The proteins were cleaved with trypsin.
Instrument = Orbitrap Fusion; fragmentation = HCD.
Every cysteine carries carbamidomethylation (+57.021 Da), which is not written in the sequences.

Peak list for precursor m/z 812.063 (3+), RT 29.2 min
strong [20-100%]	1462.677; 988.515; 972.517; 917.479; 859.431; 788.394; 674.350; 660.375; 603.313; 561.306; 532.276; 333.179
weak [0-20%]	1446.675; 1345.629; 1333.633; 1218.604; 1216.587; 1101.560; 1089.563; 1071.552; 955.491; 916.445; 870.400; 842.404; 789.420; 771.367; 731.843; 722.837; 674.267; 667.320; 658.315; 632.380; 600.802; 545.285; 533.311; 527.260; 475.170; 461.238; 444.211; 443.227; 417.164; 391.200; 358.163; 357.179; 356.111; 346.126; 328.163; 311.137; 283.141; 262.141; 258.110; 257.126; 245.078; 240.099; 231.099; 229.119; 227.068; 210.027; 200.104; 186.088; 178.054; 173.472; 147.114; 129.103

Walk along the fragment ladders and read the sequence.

The precursor's neutral mass is 2433.167 Da, given m/z 812.063 and charge 3+.

For the y series, read from the C-terminus and start from water plus a proton (19.018):
y1 147.114: +128.096 = K
y2 262.141: +115.027 = D
y3 333.179: +71.038 = A
y4 461.238: +128.059 = Q
y5 532.276: +71.038 = A
y6 603.313: +71.037 = A
y7 674.350: +71.037 = A
y8 788.394: +114.044 = N
y9 859.431: +71.037 = A
y10 972.517: +113.086 = L/I
y11 1101.560: +129.043 = E
y12 1216.587: +115.027 = D
y13 1345.629: +129.042 = E
y14 1446.675: +101.046 = T
Whole peptide (MH+) minus the last y ion: 987.50 = unidentified residues

b series, N-terminal end first, starting from the mass of a proton (1.007):
b? 391.200: +390.193 = unidentified residues
b? 561.306: +170.106 = perhaps A + V, or G + L/I (order unknown)
b? 660.375: +99.069 = V
b? 789.420: +129.045 = E
b? 917.479: +128.059 = Q
b? 988.515: +71.036 = A
b? 1089.563: +101.048 = T
b? 1218.604: +129.041 = E
b? 1333.633: +115.029 = D
b? 1462.677: +129.044 = E

What the steps support is <390.193><170.106>VEQATEDELANAAAQADK; they leave the rest open. Any L could be I.

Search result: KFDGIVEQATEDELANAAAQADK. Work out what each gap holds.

Gap 390.193 -> KFD (390.190)
Gap 170.106 -> GI (170.106)
Total: 2433.166 Da calculated, 2433.167 Da from the precursor.

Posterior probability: 0.99
Annotated peaks: 147.114: y1, 262.141: y2, 333.179: y3, 461.238: y4, 532.276: y5, 603.313: y6, 674.350: y7, 788.394: y8, 859.431: y9, 972.517: y10, 1101.560: y11, 1216.587: y12, 1345.629: y13, 1446.675: y14, 391.200: b3, 561.306: b5, 660.375: b6, 789.420: b7, 917.479: b8, 988.515: b9, 1089.563: b10, 545.285: b10++, 1218.604: b11, 1333.633: b12, 667.320: b12++, 1462.677: b13, 731.843: b13++, 916.445: b17++, 129.103: y1-H2O, 443.227: y4-H2O, 444.211: y4-NH3, 771.367: y8-NH3, 842.404: y9-NH3, 955.491: y10-NH3, 1071.552: b10-H2O, 600.802: b11-H2O++, 658.315: b12-H2O++, 722.837: b13-H2O++, 533.311: a5, 632.380: a6, 186.088: int(AN), 200.104: int(QA), 227.068: int(ED-H2O), 229.119: int(VE), 231.099: int(TE), 240.099: int(EQ-H2O), 245.078: int(ED), 257.126: int(ANA), 258.110: int(EQ), 328.163: int(ANAA), 346.126: int(TED), 357.179: int(VEQ), 358.163: int(DEL), 417.164: int(ATED), 475.170: int(TEDE)